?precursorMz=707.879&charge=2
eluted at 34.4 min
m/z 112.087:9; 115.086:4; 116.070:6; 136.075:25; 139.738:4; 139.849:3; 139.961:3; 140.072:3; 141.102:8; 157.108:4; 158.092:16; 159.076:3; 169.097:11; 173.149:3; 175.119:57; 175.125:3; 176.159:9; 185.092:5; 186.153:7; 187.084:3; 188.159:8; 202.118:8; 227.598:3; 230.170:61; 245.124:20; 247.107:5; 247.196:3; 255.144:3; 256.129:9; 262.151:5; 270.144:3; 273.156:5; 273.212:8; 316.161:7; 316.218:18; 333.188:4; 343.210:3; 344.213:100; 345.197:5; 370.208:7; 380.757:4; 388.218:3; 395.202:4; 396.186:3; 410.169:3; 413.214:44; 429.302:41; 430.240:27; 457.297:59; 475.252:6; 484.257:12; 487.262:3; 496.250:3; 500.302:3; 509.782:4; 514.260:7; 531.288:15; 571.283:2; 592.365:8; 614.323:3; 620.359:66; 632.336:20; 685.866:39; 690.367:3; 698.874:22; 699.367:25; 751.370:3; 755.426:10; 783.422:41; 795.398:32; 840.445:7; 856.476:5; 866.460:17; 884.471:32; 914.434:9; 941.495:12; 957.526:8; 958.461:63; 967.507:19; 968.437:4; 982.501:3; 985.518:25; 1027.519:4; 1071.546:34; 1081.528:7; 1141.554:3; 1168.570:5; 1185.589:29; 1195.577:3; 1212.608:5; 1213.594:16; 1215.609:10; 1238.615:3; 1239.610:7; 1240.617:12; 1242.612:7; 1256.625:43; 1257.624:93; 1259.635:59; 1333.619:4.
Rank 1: (+229.16)-NIYYTTPASR, probability 99%
Modified residues: a TMT 6/10/11-plex tag on the N-terminus | Protein: Low-density lipoprotein receptor-related protein 2 (Lrp2, A2ARV4) | Location: 1835-1844 | Measured neutral mass: 1413.743 Da
Assignments:
175.12 → y1
262.15 → y2
333.19 → y3
430.24 → y4
531.29 → y5
632.34 → y6
795.40 → y7
958.46 → y8
1071.55 → y9
344.21 → b1
457.30 → b2
620.36 → b3
783.42 → b4
884.47 → b5
985.52 → b6
157.11 → y1-H2O
158.09 → y1-NH3
245.12 → y2-NH3
316.16 → y3-NH3
413.21 → y4-NH3
514.26 → y5-NH3
614.32 → y6-H2O
866.46 → b5-H2O
967.51 → b6-H2O
316.22 → a1
429.30 → a2
592.37 → a3
755.43 → a4
856.48 → a5
957.53 → a6
698.87 → prec-H2O++
699.37 → prec-NH3++
141.10 → internal PA-CO
159.08 → internal AS
169.10 → internal PA
256.13 → internal PAS
270.14 → internal TPA
112.09 → R-NH3 immonium
136.08 → Y immonium
230.17 → cleaved tag

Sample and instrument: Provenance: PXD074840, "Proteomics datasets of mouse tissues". The specimen is from Mus musculus. Recorded for this sample: strain: C57BL/6N; sex: male and female mixed in TMT set. The proteins had been digested by trypsin. These are HCD spectra acquired on Orbitrap Exploris 240.